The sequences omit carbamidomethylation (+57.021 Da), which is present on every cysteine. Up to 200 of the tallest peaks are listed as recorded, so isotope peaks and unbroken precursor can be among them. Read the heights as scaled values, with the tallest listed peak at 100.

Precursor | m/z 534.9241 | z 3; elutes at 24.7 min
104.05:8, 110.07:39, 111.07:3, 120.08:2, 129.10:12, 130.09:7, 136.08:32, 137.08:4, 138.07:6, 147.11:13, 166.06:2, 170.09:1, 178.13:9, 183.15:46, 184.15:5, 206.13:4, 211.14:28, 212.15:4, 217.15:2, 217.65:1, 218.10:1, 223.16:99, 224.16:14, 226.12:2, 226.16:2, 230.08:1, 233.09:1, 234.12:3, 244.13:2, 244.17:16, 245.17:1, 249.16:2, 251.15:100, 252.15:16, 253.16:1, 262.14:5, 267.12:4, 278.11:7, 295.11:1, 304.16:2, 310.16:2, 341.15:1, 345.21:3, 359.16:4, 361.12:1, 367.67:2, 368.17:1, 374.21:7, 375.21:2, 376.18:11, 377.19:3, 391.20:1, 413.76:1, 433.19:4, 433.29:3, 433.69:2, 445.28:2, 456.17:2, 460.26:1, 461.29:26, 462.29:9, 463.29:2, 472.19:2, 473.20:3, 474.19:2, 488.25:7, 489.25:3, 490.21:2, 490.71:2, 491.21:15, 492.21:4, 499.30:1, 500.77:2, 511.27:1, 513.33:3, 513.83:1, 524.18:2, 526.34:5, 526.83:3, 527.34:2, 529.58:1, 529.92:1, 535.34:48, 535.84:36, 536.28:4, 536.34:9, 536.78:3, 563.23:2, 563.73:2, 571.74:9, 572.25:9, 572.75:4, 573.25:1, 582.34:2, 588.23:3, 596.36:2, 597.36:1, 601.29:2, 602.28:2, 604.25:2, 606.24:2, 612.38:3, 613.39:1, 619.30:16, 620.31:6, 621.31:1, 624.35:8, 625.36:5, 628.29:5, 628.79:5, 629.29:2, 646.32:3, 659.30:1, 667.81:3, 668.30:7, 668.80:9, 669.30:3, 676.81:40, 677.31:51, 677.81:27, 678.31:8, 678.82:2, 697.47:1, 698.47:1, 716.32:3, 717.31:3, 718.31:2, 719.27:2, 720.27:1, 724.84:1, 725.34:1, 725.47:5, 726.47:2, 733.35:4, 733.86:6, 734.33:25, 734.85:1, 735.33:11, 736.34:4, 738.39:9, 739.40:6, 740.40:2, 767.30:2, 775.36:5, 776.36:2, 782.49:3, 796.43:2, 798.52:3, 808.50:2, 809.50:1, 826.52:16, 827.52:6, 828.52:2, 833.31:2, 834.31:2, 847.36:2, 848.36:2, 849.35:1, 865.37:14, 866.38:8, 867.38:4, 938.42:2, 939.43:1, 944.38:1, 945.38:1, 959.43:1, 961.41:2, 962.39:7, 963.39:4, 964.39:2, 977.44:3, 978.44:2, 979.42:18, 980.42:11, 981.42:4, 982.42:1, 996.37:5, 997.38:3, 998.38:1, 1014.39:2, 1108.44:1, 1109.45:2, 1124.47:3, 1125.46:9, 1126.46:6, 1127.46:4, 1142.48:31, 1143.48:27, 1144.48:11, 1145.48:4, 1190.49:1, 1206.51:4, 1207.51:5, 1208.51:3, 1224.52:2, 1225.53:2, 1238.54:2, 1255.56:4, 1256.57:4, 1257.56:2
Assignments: 147.11 is y1 +K | 262.14 is y2 +D | 376.18 is y3 +N | 491.21 is y4 +D | 619.30 is y5 +K | 310.16 is y5^2 | 734.33 is y6 +D | 367.67 is y6^2 | 865.37 is y7 +M | 433.19 is y7^2 | 979.42 is y8 +N | 490.21 is y8^2 | 1142.48 is y9 +Y | 571.74 is y9^2 | 1255.56 is y10 +I | 628.29 is y10^2 | 676.81 is y11^2 +P | 733.35 is y12^2 +L | 251.15 is b2 +HL | 461.29 is b4 +PI | 624.35 is b5 +Y | 738.39 is b6 +N | 129.10 is y1-H2O | 130.09 is y1-NH3 | 244.13 is y2-H2O | 359.16 is y3-NH3 | 473.20 is y4-H2O | 474.19 is y4-NH3 | 601.29 is y5-H2O | 602.28 is y5-NH3 | 716.32 is y6-H2O | 717.31 is y6-NH3 | 847.36 is y7-H2O | 961.41 is y8-H2O | 962.39 is y8-NH3 | 1124.47 is y9-H2O | 1125.46 is y9-NH3 | 563.23 is y9-NH3^2 | 1238.54 is y10-NH3 | 667.81 is y11-H2O^2 | 668.30 is y11-NH3^2 | 724.84 is y12-NH3^2 | 223.16 is a2 | 433.29 is a4 | 596.36 is a5 | 183.15 is int. LP-CO | 211.14 is int. LP | 230.08 is int. DN | 278.11 is int. YN | 361.12 is int. NMD | 374.21 is int. PIY | 391.20 is int. IYN | 488.25 is int. PIYN | 524.18 is int. YNMD | 104.05 is immonium M | 110.07 is immonium H | 136.08 is immonium Y | 111.07 is immonium H isotope | 137.08 is immonium Y isotope | 184.15 is int. LP-CO isotope | 212.15 is int. LP isotope | 224.16 is a2 isotope | 252.15 is b2 isotope | 253.16 is b2 2nd isotope | 368.17 is y6^2 isotope | 375.21 is int. PIY isotope | 377.19 is y3 isotope | 433.69 is y7^2 isotope | 462.29 is b4 isotope | 463.29 is b4 2nd isotope | 489.25 is int. PIYN isotope | 490.71 is y8^2 isotope | 492.21 is y4 isotope | 563.73 is y9-NH3^2 isotope | 572.25 is y9^2 isotope | 572.75 is y9^2 2nd isotope | 573.25 is y9^2 3rd isotope | 597.36 is a5 isotope | 620.31 is y5 isotope | 621.31 is y5 2nd isotope | 625.36 is b5 isotope | 628.79 is y10^2 isotope | 629.29 is y10^2 2nd isotope | 668.80 is y11-NH3^2 isotope | 669.30 is y11-NH3^2 2nd isotope | 677.31 is y11^2 isotope | 677.81 is y11^2 2nd isotope | 678.31 is y11^2 3rd isotope | 718.31 is y6-NH3 isotope | 725.34 is y12-NH3^2 isotope | 733.86 is y12^2 isotope | 735.33 is y6 isotope | 736.34 is y6 2nd isotope | 739.40 is b6 isotope | 740.40 is b6 2nd isotope | 866.38 is y7 isotope | 867.38 is y7 2nd isotope | 963.39 is y8-NH3 isotope | 964.39 is y8-NH3 2nd isotope | 980.42 is y8 isotope | 981.42 is y8 2nd isotope | 982.42 is y8 3rd isotope | 1126.46 is y9-NH3 isotope | 1127.46 is y9-NH3 2nd isotope | 1143.48 is y9 isotope | 1144.48 is y9 2nd isotope | 1145.48 is y9 3rd isotope | 1256.57 is y10 isotope | 1257.56 is y10 2nd isotope
Top hit: HLPIYNMDKDNDK (confident)
Mods: none; Chemical formula: C69H107N19O23S; Error: -0.2 ppm; Explained intensity: 76%; Bonds covered: 12 of 12; Neutral mass: 1601.750 Da; Order taken from the database: none
Looks chimeric with: RTQIIITPK [z=2] - 244.17 is y2 | 345.21 is y3 | 499.30 is b4 | 612.38 is b5 | 725.47 is b6 | 826.52 is b7

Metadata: Sample from Prevotella intermedia ATCC 25611 = DSM 20706. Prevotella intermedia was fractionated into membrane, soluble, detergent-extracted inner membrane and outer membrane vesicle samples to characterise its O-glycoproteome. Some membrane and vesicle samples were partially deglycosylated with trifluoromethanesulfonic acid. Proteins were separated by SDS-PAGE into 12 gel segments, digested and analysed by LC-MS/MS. Experimental condition: strain: ATCC 25611. Enzyme used for proteolysis: trypsin. Measured on Orbitrap Fusion Lumos.